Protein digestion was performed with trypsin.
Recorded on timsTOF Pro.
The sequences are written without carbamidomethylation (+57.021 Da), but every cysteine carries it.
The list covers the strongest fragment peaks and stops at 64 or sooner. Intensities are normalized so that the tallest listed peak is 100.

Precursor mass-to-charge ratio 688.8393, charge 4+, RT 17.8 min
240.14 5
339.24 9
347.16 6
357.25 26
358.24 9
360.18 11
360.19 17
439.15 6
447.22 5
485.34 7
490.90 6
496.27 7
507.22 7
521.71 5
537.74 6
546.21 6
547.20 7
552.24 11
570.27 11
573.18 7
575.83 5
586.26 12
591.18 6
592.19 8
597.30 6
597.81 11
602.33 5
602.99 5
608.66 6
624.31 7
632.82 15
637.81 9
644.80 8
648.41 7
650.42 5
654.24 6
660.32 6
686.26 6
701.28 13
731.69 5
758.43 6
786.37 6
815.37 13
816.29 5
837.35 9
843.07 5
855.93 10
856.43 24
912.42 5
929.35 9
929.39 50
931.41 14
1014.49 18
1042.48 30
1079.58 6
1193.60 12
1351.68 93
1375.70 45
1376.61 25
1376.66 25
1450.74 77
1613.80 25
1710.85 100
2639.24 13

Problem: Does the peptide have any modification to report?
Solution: Modifications to report: none.

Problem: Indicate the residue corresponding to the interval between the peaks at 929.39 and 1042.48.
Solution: The gap is 113.09, which matches leucine or isoleucine (L/I), residue mass 113.08.

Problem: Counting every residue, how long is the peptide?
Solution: Number of residues: 24.

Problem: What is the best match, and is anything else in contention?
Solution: IDYVAHDDIPYVSADSDDIYKPIK
Confidence: 0.99

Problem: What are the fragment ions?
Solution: [(357.25, "y3 +PIK"), (485.34, "y4 +K"), (648.41, "y5 +Y"), (496.27, "y8 2+ +DDI"), (360.19, "y9 3+ +S"), (1193.60, "y10 +D"), (597.30, "y10 2+"), (632.82, "y11 2+ +A"), (1351.68, "y12 +S"), (1450.74, "y13 +V"), (1613.80, "y14 +Y"), (1710.85, "y15 +P"), (855.93, "y15 2+"), (608.66, "y16 3+ +I"), (2639.24, "y23"), (929.39, "b8"), (1042.48, "b9 +I"), (570.27, "b10 2+ +P"), (339.24, "y3-H2O"), (624.31, "y11-NH3 2+"), (1014.49, "a9"), (1376.66, "precursor 2+"), (439.15, "int. AHDD"), (447.22, "int. PYVS")]

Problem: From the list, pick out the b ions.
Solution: b8, b9 and b10.